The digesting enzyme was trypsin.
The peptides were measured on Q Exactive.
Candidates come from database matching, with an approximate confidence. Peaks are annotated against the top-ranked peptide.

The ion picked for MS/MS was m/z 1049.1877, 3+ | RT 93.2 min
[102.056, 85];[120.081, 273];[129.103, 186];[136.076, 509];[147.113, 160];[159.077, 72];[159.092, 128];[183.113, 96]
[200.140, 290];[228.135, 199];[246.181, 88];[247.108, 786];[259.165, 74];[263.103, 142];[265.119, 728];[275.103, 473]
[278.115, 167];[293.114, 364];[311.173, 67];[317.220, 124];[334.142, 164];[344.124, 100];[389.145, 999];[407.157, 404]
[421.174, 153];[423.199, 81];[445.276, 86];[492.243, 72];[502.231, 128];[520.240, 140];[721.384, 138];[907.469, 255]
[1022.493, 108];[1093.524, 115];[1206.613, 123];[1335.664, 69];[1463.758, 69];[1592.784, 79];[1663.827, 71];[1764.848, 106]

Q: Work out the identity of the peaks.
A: {"147.113": "y1", "246.181": "y2", "317.220": "y3", "445.276": "y4", "721.384": "y6", "907.469": "y7", "1022.493": "y8", "1093.524": "y9", "1206.613": "y10", "1335.664": "y11", "1463.758": "y12", "1592.784": "y13", "1663.827": "y14", "1764.848": "y15", "293.114": "b2", "407.157": "b3", "520.240": "b4", "129.103": "y1-18", "275.103": "b2-18", "389.145": "b3-18", "502.231": "b4-18", "102.056": "a1", "265.119": "a2", "492.243": "a4", "159.077": "internal SA", "200.140": "internal NL-28", "228.135": "internal NL", "263.103": "internal FD", "278.115": "internal YN", "334.142": "internal AFD", "421.174": "internal SAFD", "120.081": "imm(F)", "136.076": "imm(Y)", "159.092": "imm(W)"}

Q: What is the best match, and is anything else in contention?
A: EYNLSAFDVQTLTAEKELADWFEQAVK
Certainty: 99%